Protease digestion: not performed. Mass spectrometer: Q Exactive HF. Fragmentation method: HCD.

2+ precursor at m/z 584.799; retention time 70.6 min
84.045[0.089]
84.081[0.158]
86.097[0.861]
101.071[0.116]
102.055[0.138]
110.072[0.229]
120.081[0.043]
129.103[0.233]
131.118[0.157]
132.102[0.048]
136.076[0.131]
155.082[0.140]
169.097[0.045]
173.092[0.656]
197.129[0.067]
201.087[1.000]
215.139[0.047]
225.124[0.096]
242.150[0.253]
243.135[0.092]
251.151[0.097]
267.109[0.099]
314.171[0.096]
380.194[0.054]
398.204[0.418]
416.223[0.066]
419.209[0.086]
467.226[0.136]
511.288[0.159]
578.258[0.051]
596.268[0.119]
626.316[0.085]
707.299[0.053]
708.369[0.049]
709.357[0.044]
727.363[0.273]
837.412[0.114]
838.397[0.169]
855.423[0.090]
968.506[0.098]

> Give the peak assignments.
ion	m/z
y1	132.102
y3	398.204
y4	511.288
y5	626.316
y6	727.363
y7	855.423
y8	968.506
b2	201.087
b3	314.171
y2-H2O	243.135
y3-H2O	380.194
y6-H2O	709.357
y7-H2O	837.412
y7-NH3	838.397
y7-H2O 2+	419.209
a2	173.092
int(LQ)	242.150
int(IH)	251.151
int(HE)	267.109
int(TDIH)	467.226
Imm-E-H2O	84.045
Imm-L/I	86.097
Imm-Q	101.071
Imm-E	102.055
Imm-H	110.072

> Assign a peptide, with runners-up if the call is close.
AELQTDIHEL
ID confidence: very high, 99%
Lower-ranked matches: n/a

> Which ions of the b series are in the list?
b2 and b3.

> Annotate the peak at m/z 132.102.
The m/z 132.102 peak is y1, meaning the last residue (L), charge 1+.